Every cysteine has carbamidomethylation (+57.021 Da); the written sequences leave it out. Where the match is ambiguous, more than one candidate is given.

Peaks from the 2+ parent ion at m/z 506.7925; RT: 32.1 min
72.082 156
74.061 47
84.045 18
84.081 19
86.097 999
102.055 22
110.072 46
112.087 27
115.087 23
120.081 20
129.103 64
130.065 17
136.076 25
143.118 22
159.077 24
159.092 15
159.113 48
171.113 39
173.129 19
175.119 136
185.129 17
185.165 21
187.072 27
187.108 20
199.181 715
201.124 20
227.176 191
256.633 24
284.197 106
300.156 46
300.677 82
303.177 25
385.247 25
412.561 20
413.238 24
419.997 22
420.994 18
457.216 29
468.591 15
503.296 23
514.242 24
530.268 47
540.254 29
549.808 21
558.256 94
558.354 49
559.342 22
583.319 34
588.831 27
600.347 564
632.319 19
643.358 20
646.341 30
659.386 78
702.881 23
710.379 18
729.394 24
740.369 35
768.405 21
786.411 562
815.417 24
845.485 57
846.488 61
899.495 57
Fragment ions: y1 at 175.119 | y5 at 503.296 | y6 at 600.347 | y6++ at 300.677 | y7 at 729.394 | y8 at 786.411 | y9 at 899.495 | b2 at 227.176 | b3 at 284.197 | b4 at 413.238 | y6-NH3 at 583.319 | y8-H2O at 768.405 | a2 at 199.181 | a4 at 385.247 | int. IG-CO at 143.118 | int. GT at 159.077 | int. IG at 171.113 | int. GE at 187.072 | int. IGE at 300.156 | immonium T at 74.061 | immonium E-H2O at 84.045 | immonium L/I at 86.097 | immonium E at 102.055 | immonium R-NH3 at 112.087
Peptide: IIGEPGTGLR
Confidence in the match: 0.99
Elemental formula: C44H77N13O14
Monoisotopic mass: 1011.5713 Da
Matched intensity: 74%
Bonds covered: 6 of 9
Order taken from the database: G6-L9

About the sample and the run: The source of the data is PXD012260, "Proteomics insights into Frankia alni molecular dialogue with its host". Organism(s): Frankia alni ACN14a. Sample details: strain: ACN14a. The peptides come from proteins digested with trypsin. MS/MS acquired on Q Exactive.